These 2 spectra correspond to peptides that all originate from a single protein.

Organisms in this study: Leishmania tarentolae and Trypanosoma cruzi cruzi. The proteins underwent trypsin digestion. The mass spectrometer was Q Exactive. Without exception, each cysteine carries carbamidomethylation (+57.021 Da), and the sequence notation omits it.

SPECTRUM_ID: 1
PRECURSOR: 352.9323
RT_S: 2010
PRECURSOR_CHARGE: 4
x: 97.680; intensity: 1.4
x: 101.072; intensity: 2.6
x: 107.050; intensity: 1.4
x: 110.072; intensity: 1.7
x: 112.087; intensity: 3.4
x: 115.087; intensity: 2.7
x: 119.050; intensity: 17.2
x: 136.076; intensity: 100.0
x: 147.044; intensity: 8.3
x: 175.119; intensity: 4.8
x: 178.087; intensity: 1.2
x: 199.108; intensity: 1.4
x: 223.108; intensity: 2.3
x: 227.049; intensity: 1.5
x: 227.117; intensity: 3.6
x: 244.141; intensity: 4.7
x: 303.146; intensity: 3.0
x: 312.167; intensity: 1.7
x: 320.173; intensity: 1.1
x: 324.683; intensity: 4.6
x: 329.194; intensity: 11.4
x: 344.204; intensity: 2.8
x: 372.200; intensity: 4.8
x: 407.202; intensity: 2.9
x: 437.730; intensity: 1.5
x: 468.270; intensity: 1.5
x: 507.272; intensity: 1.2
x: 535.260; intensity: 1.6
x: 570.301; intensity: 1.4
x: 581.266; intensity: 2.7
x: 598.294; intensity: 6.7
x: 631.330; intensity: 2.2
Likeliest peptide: YSRQPEYRPGR
Conf.: 0.99
Annotated peaks:
175.119  y1
329.194  y3
324.683  y5^2+
437.730  y7^2+
407.202  b3
535.260  b4
312.167  y3-NH3
468.270  y4-NH3
631.330  y5-NH3
223.108  a2
507.272  a4
244.141  internal SR
320.173  internal YR
372.200  internal SRQ
101.072  Q immonium
112.087  R-NH3 immonium
136.076  Y immonium

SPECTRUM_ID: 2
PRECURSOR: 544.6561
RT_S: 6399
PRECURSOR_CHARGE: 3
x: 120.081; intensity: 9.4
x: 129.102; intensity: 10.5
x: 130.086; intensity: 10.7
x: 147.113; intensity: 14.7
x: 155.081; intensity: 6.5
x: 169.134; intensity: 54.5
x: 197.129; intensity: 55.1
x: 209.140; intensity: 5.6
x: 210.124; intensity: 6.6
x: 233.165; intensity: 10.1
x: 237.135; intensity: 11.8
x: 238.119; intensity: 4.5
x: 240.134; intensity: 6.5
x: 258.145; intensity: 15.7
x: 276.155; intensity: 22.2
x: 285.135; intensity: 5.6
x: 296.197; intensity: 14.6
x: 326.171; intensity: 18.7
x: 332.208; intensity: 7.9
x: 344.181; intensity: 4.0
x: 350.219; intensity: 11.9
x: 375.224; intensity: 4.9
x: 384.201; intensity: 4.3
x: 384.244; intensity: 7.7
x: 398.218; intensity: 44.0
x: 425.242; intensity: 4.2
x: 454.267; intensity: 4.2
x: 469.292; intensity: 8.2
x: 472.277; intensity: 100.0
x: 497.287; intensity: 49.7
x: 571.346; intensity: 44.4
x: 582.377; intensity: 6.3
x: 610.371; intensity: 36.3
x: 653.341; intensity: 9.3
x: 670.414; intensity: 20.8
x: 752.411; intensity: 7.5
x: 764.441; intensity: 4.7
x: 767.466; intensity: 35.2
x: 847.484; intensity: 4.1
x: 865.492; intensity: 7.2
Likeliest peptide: LFHVIPGTPVVPVEK
Conf.: 0.99
Annotated peaks:
147.113  y1
276.155  y2
375.224  y3
472.277  y4
571.346  y5
670.414  y6
767.466  y7
398.218  b3
497.287  b4
610.371  b5
764.441  b7
865.492  b8
129.102  y1-H2O
130.086  y1-NH3
258.145  y2-H2O
454.267  y4-H2O
847.484  b8-H2O
233.165  a2
469.292  a4
582.377  a5
155.081  internal PG
169.134  internal PV-CO
197.129  internal PV
209.140  internal HV-CO
237.135  internal HV
285.135  internal FH
296.197  internal PVV
326.171  internal PVE
350.219  internal HVI
384.201  internal FHV
425.242  internal VPVE
120.081  F immonium

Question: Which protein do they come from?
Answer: Uncharacterized protein (LtaPh_1311000, A0A640KBD2, Leishmania tarentolae).

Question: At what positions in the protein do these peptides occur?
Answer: LFHVIPGTPVVPVEK (230-244), YSRQPEYRPGR (257-267).

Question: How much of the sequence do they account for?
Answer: 26 of its 384 residues (7%).